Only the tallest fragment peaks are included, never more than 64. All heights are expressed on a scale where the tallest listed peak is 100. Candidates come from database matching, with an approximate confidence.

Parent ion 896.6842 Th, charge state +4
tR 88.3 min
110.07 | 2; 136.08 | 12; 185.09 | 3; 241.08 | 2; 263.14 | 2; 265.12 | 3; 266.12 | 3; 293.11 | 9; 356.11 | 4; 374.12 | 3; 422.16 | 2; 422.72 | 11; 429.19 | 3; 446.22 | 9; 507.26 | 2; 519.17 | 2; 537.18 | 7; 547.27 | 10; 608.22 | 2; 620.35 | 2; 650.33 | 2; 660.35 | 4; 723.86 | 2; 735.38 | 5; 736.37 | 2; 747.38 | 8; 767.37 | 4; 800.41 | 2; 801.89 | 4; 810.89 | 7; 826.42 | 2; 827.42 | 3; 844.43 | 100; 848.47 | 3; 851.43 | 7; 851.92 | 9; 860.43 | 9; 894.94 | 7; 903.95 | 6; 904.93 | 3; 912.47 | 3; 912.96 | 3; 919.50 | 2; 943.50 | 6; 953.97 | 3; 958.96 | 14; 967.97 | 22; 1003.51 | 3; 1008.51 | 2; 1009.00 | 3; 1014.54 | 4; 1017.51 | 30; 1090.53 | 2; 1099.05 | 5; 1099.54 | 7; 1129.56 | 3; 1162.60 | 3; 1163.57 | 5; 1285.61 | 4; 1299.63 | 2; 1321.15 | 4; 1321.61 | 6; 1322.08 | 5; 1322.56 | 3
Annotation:
446.22,y3 +PC[Propionamide]R
547.27,y4 +T
660.35,y5 +I
747.38,y6 +S
844.43,y7 +P
422.72,y7²⁺
943.50,y8 +V
1014.54,y9 +A
1129.56,y10 +D
266.12,b2 +HQ
507.26,b4 +QL
620.35,b5 +L
735.38,b6 +D
848.47,b7 +L
919.50,b8 +A
1162.60,b10 +QD
1299.63,b11 +H
650.33,b11²⁺
723.86,b12²⁺ +F
767.37,b13²⁺ +S
810.89,b14²⁺ +S
860.43,b15²⁺ +V
903.95,b16²⁺ +S
967.97,b17²⁺ +Q
1017.51,b18²⁺ +V
1099.05,b19²⁺ +Y
1163.57,b20²⁺ +E
1285.61,b22²⁺ +ED
429.19,y3-NH3
826.42,y7-H2O
827.42,y7-NH3
801.89,b14-H2O²⁺
851.43,b15-H2O²⁺
851.92,b15-NH3²⁺
894.94,b16-H2O²⁺
958.96,b17-H2O²⁺
1008.51,b18-H2O²⁺
1009.00,b18-NH3²⁺
1090.53,b19-NH3²⁺
185.09,internal PS
263.14,internal VY
265.12,internal YE-CO
293.11,internal YE
356.11,internal EED-H2O
374.12,internal EED
422.16,internal YEE
537.18,internal YEED
110.07,immonium H
136.08,immonium Y
Top hit: HQQLLDLAQDHFSSVSQVYEEDAVPSITPC[Propionamide]R
Probability correct: 70%
Other contenders: nothing close
Precursor neutral mass: 3582.708 Da

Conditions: Species of origin: Rattus norvegicus. DSG-crosslinked tissue lysates immunoprecipitated (anti-Arc antibody or nanobody), SDS-PAGE, Coomassie-stained bands excised, in-gel trypsin digest; nanoLC C18 with Exploris 480, FAIMS (CV -45/-65 V), DDA. The protease here was trypsin. Mass spectrometer Orbitrap Exploris 480, fragmentation HCD.